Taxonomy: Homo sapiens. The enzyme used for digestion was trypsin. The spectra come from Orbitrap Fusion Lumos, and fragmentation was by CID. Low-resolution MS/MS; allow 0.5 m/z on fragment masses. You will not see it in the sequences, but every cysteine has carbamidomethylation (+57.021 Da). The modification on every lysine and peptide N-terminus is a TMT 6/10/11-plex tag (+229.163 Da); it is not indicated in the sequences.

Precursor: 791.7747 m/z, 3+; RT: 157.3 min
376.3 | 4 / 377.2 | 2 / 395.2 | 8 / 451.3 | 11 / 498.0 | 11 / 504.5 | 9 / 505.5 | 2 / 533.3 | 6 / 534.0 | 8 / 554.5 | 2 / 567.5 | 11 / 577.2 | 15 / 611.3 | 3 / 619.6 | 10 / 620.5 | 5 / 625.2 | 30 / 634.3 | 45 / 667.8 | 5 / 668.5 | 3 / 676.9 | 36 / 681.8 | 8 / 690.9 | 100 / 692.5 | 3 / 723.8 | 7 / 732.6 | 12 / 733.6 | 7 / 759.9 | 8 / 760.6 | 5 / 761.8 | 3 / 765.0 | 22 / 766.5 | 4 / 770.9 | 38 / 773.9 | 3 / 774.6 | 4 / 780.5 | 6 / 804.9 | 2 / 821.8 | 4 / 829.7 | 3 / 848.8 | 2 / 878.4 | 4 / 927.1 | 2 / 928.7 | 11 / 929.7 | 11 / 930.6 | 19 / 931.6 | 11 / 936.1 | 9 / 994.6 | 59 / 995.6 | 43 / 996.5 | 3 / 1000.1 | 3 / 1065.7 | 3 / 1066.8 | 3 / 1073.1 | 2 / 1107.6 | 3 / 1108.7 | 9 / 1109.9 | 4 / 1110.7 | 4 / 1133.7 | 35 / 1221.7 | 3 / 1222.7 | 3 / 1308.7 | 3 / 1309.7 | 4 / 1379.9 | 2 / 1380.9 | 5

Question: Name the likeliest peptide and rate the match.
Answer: YLILPVHSNIPMM[Oxidation]DQK (prob. 90%); else YLILPVHSNIPM[Oxidation]MDQK (prob. 5%)

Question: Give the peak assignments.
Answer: y1 at 376.3, y6^2+ at 498.0, y2 at 504.5, y2 isotope at 505.5, y7^2+ at 554.5, b8^2+ at 577.2, b3 or y3 at 619.6, b9-H2O^2+ at 625.2, b9^2+ at 634.3, b10-H2O^2+ at 681.8, b10^2+ at 690.9, b4 at 732.6, b4 isotope at 733.6, y4 at 766.5, b5 at 829.7, b6 at 928.7, y6 at 994.6, y6 isotope at 995.6, b7 at 1065.7, y7 at 1107.6, y8 at 1221.7, y9 at 1308.7, b10 at 1379.9

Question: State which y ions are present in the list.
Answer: y1, y2, y4, y6, y7, y8 and y9.

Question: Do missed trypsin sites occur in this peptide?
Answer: There are none.

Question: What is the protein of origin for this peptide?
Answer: ATP-dependent RNA helicase DHX30 (DHX30, Q7L2E3), residues 699 to 714.